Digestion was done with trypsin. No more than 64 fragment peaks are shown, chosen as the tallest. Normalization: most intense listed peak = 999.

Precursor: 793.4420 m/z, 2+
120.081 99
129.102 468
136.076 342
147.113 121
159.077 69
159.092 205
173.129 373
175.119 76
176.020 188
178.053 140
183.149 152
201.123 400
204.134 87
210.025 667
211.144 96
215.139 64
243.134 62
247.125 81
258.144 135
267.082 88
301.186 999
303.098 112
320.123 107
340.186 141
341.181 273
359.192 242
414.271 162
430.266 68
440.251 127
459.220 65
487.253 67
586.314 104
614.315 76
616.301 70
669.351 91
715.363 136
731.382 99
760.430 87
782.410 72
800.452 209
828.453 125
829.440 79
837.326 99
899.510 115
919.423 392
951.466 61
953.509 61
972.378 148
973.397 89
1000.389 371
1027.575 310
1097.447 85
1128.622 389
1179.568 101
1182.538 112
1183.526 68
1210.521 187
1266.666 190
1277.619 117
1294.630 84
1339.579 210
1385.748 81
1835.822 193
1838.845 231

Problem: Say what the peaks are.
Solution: y3 at 301.186, y1-H2O at 129.102, b2 at 201.123, y12 at 1128.622, a2 at 173.129, y11 at 1027.575, b4-H2O at 341.181, b4 at 359.192, y8 at 800.452, y4 at 414.271, int VTG at 258.144, b5-H2O at 440.251, y1 at 147.113, y9 at 899.510, b8-H2O at 669.351, y2 at 204.134

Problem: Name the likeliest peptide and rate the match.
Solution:
1) TVTGVTGAVSAEVIPGK 0.95